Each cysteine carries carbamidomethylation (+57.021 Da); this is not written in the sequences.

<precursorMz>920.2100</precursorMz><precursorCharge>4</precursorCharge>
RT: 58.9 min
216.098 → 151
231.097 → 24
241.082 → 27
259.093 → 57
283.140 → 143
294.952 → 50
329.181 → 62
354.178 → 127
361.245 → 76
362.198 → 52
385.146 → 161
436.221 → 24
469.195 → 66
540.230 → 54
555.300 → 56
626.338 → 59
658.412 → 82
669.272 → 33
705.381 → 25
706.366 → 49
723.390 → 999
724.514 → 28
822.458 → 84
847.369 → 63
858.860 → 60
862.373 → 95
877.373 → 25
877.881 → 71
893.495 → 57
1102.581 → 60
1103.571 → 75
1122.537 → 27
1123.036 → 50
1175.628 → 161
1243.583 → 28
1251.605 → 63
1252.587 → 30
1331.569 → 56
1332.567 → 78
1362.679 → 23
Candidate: EELDAEVLEVFHPTHEWQALQPGQAVPAGSHVR selected as M+1 (60%)
Measured neutral mass: 3676.811 Da (M+1 peak)
Peak assignments: internal AGS 216.098, a2 231.097, b2-H2O 241.082, b2 259.093, internal QPG 283.140, internal PGQA 354.178, y7^2+ 362.198, b4-H2O 469.195, b5-H2O 540.230, y5 555.300, y6 626.338, b6-H2O 669.272, y7-H2O 705.381, y7-NH3 706.366, y7 723.390, y8 822.458, y9 893.495, y12 1175.628, b21^2+ 1251.605

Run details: The origin of the sample is Homo sapiens. Spectra were acquired by HCD fragmentation.